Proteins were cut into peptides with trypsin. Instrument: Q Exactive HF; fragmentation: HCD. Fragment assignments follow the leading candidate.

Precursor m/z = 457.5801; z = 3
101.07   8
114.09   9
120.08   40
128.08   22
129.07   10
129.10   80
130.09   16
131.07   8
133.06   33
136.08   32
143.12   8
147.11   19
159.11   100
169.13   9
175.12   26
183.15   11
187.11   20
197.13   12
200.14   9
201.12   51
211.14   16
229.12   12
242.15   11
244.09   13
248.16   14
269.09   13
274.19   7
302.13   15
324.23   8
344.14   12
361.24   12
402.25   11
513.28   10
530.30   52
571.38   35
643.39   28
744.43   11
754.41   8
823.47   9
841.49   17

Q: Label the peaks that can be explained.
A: 101.07 Q immonium, 159.11 a2, 175.12 y1, 187.11 b2, 274.19 y2, 302.13 b3, 344.14 internal-DID, 402.25 y3, 513.28 y4-NH3, 530.30 y4, 643.39 y5, 744.43 y6, 823.47 y7-H2O, 841.49 y7

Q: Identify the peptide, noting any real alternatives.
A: SVDIDPTIQQVR [0.99]

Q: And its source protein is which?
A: Keratin, type II cytoskeletal 7 (Krt7, Q9DCV7), residues 71 to 82.